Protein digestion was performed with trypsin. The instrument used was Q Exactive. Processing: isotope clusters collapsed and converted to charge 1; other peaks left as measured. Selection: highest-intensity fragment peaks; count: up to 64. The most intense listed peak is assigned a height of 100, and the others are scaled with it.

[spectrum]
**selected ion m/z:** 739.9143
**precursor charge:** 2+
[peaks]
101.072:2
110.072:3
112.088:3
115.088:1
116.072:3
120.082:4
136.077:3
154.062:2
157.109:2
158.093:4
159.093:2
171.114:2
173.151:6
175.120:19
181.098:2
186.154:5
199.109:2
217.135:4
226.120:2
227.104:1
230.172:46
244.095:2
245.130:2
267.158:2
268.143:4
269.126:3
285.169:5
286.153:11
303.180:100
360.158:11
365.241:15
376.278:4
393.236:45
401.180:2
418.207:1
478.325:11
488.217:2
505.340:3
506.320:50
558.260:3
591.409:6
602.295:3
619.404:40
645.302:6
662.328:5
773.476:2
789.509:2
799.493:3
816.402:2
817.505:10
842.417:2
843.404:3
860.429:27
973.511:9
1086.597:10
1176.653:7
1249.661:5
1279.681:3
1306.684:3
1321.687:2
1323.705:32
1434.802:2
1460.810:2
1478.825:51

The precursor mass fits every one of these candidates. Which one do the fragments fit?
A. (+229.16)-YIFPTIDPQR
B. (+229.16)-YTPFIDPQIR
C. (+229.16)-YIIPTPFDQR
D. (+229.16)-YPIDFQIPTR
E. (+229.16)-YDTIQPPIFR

Candidate C.

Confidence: firm
Annotation: 175.120 (y1), 303.180 (y2), 418.207 (y3), 662.328 (y5), 860.429 (y7), 973.511 (y8), 1086.597 (y9), 393.236 (b1), 506.320 (b2), 619.404 (b3), 817.505 (b5), 1176.653 (b8), 157.109 (y1-H2O), 158.093 (y1-NH3), 285.169 (y2-H2O), 286.153 (y2-NH3), 401.180 (y3-NH3), 645.302 (y5-NH3), 842.417 (y7-H2O), 843.404 (y7-NH3), 799.493 (b5-H2O), 365.241 (a1), 478.325 (a2), 591.409 (a3), 789.509 (a5), 1478.825 (p), 171.114 (PT-CO internal), 181.098 (PT-H2O internal), 199.109 (PT internal), 217.135 (PF-CO internal), 244.095 (DQ internal), 245.130 (PF internal), 360.158 (PFD internal), 488.217 (PFDQ internal), 558.260 (PTPFD internal), 101.072 (imm(Q)), 112.088 (imm(R-NH3)), 120.082 (imm(F)), 136.077 (imm(Y)), 230.172 (whole tag)